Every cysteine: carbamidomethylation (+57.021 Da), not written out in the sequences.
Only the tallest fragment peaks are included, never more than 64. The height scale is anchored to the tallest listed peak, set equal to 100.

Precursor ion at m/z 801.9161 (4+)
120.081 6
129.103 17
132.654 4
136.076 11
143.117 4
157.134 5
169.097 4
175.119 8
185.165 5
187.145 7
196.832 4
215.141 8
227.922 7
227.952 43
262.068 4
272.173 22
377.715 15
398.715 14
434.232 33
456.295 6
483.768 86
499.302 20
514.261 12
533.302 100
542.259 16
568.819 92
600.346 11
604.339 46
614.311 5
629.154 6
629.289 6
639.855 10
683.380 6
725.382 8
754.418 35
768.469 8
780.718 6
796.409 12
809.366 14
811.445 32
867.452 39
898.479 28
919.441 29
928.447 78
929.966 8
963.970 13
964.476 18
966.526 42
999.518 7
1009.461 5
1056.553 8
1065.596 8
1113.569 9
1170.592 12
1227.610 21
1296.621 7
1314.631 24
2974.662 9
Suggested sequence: (ac)-AASKPVEAAVVAAAAPGSGSGVSGGGGTSGPGTGGLPR 0.99
PTMs: acetylation on the N-terminus
Formula: C134H222N42O49
Monoisotopic mass: 3203.6171 Da
Bond coverage: 22 of 37
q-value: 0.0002
Precursor neutral mass: 3203.635 Da
Residues the ladder does not order: A1-E7, P16-V22, P31-G32, G34-L36
Fragment annotation:
120.081 6 n/a
129.103 17 n/a
132.654 4 n/a
136.076 11 n/a
143.117 4 n/a
157.134 5 n/a
169.097 4 int. AP
175.119 8 y1
185.165 5 n/a
187.145 7 n/a
196.832 4 n/a
215.141 8 n/a
227.922 7 n/a
227.952 43 n/a
262.068 4 n/a
272.173 22 y2
377.715 15 y8++
398.715 14 b8++
434.232 33 b9++
456.295 6 n/a
483.768 86 b10++
499.302 20 y5
514.261 12 n/a
533.302 100 b11++
542.259 16 n/a
568.819 92 b12++
600.346 11 y6
604.339 46 b13++
614.311 5 y15++
629.154 6 n/a
629.289 6 n/a
639.855 10 b14++
683.380 6 n/a
725.382 8 b7
754.418 35 y8
768.469 8 n/a
780.718 6 n/a
796.409 12 b8
809.366 14 n/a
811.445 32 y9
867.452 39 b9
898.479 28 y10
919.441 29 y23-H2O++
928.447 78 y23++
929.966 8 n/a
963.970 13 y24++
964.476 18 y24++ iso1
966.526 42 b10
999.518 7 y11
1009.461 5 n/a
1056.553 8 y12
1065.596 8 b11
1113.569 9 y13
1170.592 12 y14
1227.610 21 y15
1296.621 7 y16-H2O
1314.631 24 y16
2974.662 9 n/a

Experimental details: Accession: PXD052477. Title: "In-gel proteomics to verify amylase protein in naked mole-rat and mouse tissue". The study covers Mus musculus and Heterocephalus glaber. Conditions of this sample: extract: in-gel tryptic digest. The peptides come from proteins digested with trypsin. MS/MS on Orbitrap Exploris 480, fragmentation by HCD.